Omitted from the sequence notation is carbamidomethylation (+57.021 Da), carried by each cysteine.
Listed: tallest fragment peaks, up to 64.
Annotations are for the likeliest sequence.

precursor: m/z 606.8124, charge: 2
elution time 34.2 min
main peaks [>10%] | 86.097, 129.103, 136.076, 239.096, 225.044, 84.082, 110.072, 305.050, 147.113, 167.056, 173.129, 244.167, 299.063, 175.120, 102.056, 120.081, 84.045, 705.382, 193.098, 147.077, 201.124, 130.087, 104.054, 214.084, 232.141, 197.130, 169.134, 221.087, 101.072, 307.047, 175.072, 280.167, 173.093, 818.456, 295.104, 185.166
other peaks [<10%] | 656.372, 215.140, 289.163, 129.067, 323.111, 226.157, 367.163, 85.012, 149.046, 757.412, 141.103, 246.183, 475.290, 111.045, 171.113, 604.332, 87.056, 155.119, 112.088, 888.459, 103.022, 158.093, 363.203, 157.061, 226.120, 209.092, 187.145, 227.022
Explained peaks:
m/z 147.113: y1 +K
m/z 246.183: y2 +V
m/z 475.290: y5 +GAT
m/z 604.332: y6 +E
m/z 705.382: y7 +T
m/z 175.072: b2 +SS
m/z 129.103: y1-H2O
m/z 130.087: y1-NH3
m/z 157.061: b2-H2O
m/z 214.084: b3-H2O
m/z 147.077: a2
m/z 84.045: imm. E-H2O
m/z 84.082: imm. K-NH3
m/z 86.097: imm. L/I
m/z 102.056: imm. E
m/z 136.076: imm. Y
Top hit: SSGYLTEGATVK (prob. 99%)
Chemical formula: C52H85N13O20
Mass error: +5.7 ppm
Share of listed intensity explained: 41%
Neutral mass: 1211.610 Da

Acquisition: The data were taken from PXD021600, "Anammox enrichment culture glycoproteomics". The study's record names Candidatus Kuenenia stuttgartensis and Candidatus Brocadia sapporoensis. Cleavage enzyme: trypsin. Instrument: Q Exactive, HCD.